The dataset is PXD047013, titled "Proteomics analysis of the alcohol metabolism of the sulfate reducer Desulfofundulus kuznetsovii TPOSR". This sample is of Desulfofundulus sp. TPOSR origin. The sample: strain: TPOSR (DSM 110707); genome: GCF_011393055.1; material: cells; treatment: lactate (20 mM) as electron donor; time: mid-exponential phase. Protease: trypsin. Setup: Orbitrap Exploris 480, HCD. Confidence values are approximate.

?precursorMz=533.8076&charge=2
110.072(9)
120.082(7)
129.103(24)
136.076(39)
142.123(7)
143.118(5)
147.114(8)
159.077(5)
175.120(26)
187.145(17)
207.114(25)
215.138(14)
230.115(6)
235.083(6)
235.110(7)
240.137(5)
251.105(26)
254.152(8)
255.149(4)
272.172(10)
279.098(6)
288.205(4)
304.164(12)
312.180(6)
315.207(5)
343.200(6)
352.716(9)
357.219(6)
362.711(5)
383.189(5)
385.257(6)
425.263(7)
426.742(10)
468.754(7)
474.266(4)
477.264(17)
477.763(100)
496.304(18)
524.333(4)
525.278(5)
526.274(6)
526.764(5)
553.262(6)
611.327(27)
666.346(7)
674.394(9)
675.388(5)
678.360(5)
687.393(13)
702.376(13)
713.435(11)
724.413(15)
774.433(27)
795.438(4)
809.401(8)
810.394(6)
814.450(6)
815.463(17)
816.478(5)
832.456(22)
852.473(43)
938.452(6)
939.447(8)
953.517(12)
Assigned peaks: 175.120 -> y1 +R, 312.180 -> y2 +H, 425.263 -> y3 +L, 496.304 -> y4 +A, 611.327 -> y5 +D, 724.413 -> y6 +L, 362.711 -> y6^2+, 852.473 -> y8 +GA, 426.742 -> y8^2+, 953.517 -> y9 +T, 477.264 -> y9^2+, 215.138 -> b2 +LT, 343.200 -> b4 +GA, 468.754 -> y9-NH3^2+, 254.152 -> b3-H2O, 187.145 -> a2, 315.207 -> a4, 230.115 -> int(TGA), 110.072 -> imm(H)
Likeliest peptide: LTGALDALHR - 0.99
Chemical formula: C46H79N15O14
Neutral mass: 1065.601 Da
Cleavage: one end was not made by the enzyme
Order taken from the database: G3-A4